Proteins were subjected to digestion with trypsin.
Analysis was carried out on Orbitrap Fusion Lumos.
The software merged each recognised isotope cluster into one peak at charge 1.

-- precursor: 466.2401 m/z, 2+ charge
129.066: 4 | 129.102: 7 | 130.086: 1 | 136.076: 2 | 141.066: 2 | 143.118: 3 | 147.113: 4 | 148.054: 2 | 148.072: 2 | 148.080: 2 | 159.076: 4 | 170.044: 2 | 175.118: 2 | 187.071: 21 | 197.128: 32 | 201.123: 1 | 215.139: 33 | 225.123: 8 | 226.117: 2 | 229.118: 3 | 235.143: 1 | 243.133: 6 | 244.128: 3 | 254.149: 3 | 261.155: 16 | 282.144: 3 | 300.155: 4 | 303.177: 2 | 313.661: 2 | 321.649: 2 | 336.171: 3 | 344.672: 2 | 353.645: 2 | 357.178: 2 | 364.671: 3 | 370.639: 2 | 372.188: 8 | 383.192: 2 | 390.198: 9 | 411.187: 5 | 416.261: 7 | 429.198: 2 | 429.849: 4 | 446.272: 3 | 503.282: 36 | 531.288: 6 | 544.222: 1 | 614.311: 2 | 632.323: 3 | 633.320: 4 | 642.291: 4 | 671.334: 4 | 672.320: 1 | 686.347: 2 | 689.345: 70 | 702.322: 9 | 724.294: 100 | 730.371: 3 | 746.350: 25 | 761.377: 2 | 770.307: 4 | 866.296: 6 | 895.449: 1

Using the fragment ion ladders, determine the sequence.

From precursor m/z 466.2401 and charge 2+, the neutral mass comes to 930.466 Da.

Reading from the C-terminal end, the y series starts at water plus a proton (19.018):
y1 147.113: +128.095 = K
y2 261.155: +114.042 = N
y3 390.198: +129.043 = E
y4 503.282: +113.084 = L/I
y5 632.323: +129.041 = E
y6 689.345: +57.022 = G
Gap between the last y ion and the whole peptide (MH+): 242.13 = a gap, perhaps E + L/I, or K + N

b-ion ladder, read starting at the N-terminus, from a single proton (1.007):
b2 243.133: +242.126 = a gap, perhaps E + L/I, or K + N
b3 300.155: +57.022 = G
b4 429.198: +129.043 = E

What the steps support is (242.126 Da)GELENK; they leave the rest open. L stands for leucine or isoleucine, which have the same mass.

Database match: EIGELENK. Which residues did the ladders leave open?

EI weighs 242.127, for the gap of 242.126.
Total: 930.466 Da calculated, 930.466 Da from the precursor.

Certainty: 99%
Peak annotations:
689.35,y6
503.28,y4
215.14,a2
187.07,internal-GE
261.16,y2
390.20,y3
225.12,b2-H2O
372.19,y3-H2O
129.10,y1-H2O
243.13,b2
411.19,b4-H2O
159.08,internal-GE-CO
147.11,y1
300.16,b3
632.32,y5
244.13,y2-NH3
282.14,b3-H2O
336.17,y6-H2O++
614.31,y5-H2O
357.18,internal-LEN
429.20,b4
672.32,y6-NH3
130.09,y1-NH3